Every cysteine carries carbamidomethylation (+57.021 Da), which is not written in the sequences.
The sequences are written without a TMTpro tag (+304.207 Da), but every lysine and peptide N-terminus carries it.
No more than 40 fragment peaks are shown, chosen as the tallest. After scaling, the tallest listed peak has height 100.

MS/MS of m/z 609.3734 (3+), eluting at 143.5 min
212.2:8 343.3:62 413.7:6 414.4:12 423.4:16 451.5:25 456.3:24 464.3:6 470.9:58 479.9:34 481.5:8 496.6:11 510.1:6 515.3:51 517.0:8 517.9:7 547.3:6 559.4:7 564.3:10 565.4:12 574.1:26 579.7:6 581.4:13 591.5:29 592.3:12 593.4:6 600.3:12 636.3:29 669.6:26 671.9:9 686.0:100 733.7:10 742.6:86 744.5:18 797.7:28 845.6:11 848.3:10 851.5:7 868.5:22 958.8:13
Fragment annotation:
343.3	y3
423.4	b6^2
456.3	y4
479.9	b7^2
515.3	b8^2
579.7	b9^2
636.3	b11^2
669.6	y7
686.0	b12^2
733.7	b13-18^2
742.6	b13^2
744.5	b5
797.7	y8
845.6	b6
848.3	b15^2
851.5	y9-17
868.5	y9
958.8	b7
Suggested sequence: LLGGVTIAQGGVLPNI
Est. probability: 0.90
Modifications: only the fixed ones; Precursor neutral mass: 1825.098 Da; Residues whose order the peaks leave open: L1-V5, P14-N15

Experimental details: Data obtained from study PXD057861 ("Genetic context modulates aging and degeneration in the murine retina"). Sample origin: Mus musculus. Proteolysis was carried out with trypsin. Acquisition: CID on Orbitrap Eclipse. Fragment tolerance: 0.5 m/z.